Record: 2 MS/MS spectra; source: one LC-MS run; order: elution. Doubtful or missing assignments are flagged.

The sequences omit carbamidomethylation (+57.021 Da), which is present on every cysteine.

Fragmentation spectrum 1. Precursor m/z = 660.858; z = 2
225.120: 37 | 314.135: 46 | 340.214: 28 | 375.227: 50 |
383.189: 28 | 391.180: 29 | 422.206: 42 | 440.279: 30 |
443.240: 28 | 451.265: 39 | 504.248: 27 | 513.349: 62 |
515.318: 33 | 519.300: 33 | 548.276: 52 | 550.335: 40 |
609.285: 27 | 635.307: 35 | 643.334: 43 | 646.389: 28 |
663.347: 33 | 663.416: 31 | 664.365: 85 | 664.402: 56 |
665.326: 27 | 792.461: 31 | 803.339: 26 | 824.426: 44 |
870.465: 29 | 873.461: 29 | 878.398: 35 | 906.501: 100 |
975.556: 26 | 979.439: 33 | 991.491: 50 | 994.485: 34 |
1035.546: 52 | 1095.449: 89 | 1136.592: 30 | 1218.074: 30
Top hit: ALTENELVYLR (98%)
Elemental formula: C59H97N15O19 | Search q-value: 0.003 | Observed mass: 1319.701 Da
Annotation: y_3 = 451.27 | y_4 = 550.34 | y_5-NH3 = 646.39 | y_5 = 663.42 | y_6 = 792.46 | b_8 = 870.47 | y_7 = 906.50 | y_8 = 1035.55 | y_9 = 1136.59

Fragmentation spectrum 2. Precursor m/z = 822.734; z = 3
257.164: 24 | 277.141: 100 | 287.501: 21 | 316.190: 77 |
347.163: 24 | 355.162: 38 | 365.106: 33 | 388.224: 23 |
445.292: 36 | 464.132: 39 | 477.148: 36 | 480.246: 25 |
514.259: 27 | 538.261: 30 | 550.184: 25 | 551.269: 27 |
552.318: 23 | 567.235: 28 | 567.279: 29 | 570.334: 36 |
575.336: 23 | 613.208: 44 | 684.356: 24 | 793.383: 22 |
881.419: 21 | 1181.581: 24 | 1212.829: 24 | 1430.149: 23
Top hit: none found
Observed mass: 2465.180 Da

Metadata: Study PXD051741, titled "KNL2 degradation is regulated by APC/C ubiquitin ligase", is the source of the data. Sample source (organism): Arabidopsis thaliana. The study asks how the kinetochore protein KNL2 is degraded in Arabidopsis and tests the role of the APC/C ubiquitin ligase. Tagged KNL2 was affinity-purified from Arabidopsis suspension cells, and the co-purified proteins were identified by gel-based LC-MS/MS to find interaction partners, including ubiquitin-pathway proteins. The sample: extract: IgG bead affinity purification, in-gel tryptic digest. The proteins were cleaved with trypsin. Spectra from maXis.